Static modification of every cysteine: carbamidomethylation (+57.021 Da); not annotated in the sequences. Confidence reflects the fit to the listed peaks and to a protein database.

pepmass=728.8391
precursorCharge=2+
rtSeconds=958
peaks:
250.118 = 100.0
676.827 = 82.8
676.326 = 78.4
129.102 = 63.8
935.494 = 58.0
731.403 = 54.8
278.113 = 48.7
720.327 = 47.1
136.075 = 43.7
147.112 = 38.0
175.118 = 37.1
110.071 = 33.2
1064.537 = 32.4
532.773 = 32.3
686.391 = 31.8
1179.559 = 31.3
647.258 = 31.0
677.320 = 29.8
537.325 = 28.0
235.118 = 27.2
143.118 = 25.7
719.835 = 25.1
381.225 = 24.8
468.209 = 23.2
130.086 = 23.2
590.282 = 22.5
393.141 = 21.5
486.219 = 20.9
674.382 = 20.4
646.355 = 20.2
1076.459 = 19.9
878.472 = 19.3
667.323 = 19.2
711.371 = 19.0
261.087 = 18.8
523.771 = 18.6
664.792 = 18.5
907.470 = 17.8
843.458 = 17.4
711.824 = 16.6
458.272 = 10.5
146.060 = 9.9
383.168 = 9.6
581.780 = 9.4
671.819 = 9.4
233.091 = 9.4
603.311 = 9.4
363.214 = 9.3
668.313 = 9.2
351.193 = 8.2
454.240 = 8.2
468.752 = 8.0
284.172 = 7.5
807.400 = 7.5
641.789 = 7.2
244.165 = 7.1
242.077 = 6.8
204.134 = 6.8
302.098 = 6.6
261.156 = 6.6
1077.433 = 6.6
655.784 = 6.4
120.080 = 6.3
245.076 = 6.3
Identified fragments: {"250.118": "a2", "129.102": "y1-18", "935.494": "y8", "731.403": "y6", "278.113": "b2", "720.327": "prec-17(2+)", "136.075": "imm. Y", "147.112": "y1", "110.071": "imm. H", "1064.537": "y9", "532.773": "y9(2+)", "1179.559": "y10", "537.325": "y4", "235.118": "PH internal", "719.835": "prec-18(2+)", "381.225": "y3", "130.086": "y1-17", "590.282": "y10(2+)", "393.141": "b3", "674.382": "y5", "1076.459": "b9", "878.472": "y7", "261.087": "b2-17", "523.771": "y9-18(2+)", "671.819": "y11(2+)", "363.214": "y3-18", "284.172": "y2", "302.098": "DEG internal", "655.784": "b11(2+)", "120.080": "imm. F", "245.076": "DE internal"}
Leading candidate: NYDEGFGHRPHK (prob. 99%)
PTMs: none
Elemental formula: C64H89N21O19
Theoretical neutral mass: 1455.6644 Da
Share of listed intensity explained: 59%
Bonds covered: 11 of 11
Protein match: LIM domain and actin-binding protein 1 (LIMA1, Q9UHB6)
Protein positions: 451-462
Taxon: Homo sapiens
Order taken from the database: none

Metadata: Species of origin: Homo sapiens. Recorded for this sample: run type: fraction series; strain: MHCC97H; material: cells; health: hepatocellular carcinoma; method: Q Exactive, data-dependent LC-MS/MS. Dissociation method: HCD.